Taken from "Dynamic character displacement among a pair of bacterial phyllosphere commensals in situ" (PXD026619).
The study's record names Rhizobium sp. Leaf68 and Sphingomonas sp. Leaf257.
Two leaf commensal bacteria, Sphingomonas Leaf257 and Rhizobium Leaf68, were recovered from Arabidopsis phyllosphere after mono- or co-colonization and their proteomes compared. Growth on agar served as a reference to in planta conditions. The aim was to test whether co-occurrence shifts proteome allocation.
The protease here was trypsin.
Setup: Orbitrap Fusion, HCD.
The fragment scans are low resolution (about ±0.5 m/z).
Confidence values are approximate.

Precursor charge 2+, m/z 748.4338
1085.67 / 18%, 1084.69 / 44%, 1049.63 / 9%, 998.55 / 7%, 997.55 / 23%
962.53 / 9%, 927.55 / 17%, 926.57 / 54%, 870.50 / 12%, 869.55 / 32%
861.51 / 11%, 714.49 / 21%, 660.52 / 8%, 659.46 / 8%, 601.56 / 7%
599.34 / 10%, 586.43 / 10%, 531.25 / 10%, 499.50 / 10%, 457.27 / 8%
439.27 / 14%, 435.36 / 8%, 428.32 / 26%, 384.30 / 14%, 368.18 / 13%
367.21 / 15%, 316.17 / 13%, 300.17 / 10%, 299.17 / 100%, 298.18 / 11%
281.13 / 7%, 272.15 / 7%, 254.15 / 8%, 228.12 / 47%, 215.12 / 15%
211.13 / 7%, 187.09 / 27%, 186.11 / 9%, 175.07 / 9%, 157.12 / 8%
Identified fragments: 299.17 is b3; 926.57 is y9; 228.12 is b2; 1084.69 is y11; 869.55 is y8; 997.55 is y10; 1085.67 is y11 iso1; 927.55 is y9 iso1; 384.30 is a4; 870.50 is y8 iso1; 499.50 is y10^2+ or b5; 599.34 is y12^2+ or a7; 531.25 is y5; 1049.63 is b11-17; 175.07 is y1; 659.46 is y6; 157.12 is y1-18; 435.36 is y8^2+; 211.13 is b2-17; 998.55 is y10 iso1; 281.13 is b3-18
Candidate peptides: {"INAISAGPIQTLAAR": 0.99}
Modifications: none; Formula: C65H114N20O20; Calculated mass: 1494.8518 Da; Mass error: +0.8 ppm; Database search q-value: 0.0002; Protein: Enoyl-[acyl-carrier-protein] reductase [NADH] (fabI, A0ABU5LVH6); Location: 180-194; Residues whose order the peaks leave open: I1-N2, P8-I9, T11-A14